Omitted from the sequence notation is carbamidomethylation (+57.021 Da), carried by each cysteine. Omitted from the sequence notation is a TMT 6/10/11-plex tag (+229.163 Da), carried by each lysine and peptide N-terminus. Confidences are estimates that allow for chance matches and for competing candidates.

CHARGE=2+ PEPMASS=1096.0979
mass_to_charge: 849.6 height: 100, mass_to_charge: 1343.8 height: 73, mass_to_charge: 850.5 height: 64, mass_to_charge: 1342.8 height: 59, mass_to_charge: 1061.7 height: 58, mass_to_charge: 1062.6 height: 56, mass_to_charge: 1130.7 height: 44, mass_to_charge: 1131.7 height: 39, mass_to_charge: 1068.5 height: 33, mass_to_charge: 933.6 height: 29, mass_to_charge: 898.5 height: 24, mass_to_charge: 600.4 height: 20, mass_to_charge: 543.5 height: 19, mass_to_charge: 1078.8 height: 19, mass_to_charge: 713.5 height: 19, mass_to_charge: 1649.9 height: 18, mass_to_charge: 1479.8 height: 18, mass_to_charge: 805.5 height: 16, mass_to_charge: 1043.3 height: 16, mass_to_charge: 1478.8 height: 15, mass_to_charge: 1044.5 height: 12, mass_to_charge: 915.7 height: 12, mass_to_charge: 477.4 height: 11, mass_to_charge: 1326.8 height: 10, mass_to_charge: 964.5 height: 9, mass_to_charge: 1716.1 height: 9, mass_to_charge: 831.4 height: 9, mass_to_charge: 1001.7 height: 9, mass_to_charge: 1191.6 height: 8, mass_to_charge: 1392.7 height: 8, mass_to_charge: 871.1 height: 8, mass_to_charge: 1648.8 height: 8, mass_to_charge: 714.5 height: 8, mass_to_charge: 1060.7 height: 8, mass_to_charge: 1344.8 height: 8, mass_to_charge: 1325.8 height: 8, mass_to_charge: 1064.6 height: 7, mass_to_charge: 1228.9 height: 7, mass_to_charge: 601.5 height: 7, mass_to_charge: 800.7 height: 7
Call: SLLGLSNSEPN(deam)GSVETK, probability 99%
Modifications: deamidation on N11
Theoretical neutral mass: 2190.1785 Da
Protein match: Striatin-3 (STRN3, Q13033)
Species: Homo sapiens
Observed mass: 2190.181 Da
Residues whose order the peaks leave open: S1-L3, N7-S8, G12-E15, T16-K17
Ions assigned: 477.4 (y2); 543.5 (b3); 600.4 (b4); 601.5 (b4 isotope); 713.5 (b5); 714.5 (b5 isotope); 800.7 (b6); 849.6 (y6); 850.5 (y6 isotope); 964.5 (y7); 1001.7 (b8); 1061.7 (y8); 1130.7 (b9); 1131.7 (b9 isotope); 1325.8 (b11-NH3); 1342.8 (b11); 1478.8 (y12); 1648.8 (y14)

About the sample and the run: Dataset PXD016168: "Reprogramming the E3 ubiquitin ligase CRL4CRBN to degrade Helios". The sample was taken from Homo sapiens. Conditions of this sample: run type: fraction series; strain: Jurkat; material: cells; health: T-cell acute lymphoblastic leukemia cell line; time: 4 hours; tmt channels: vehicle (DMSO) x3, ALV1 1 µM, ALV2 1 µM; fraction: 17. The digestion used trypsin. Fragmentation was carried out by CID, with Orbitrap Fusion Lumos as the instrument. Expect fragment mass errors of up to 0.5 m/z.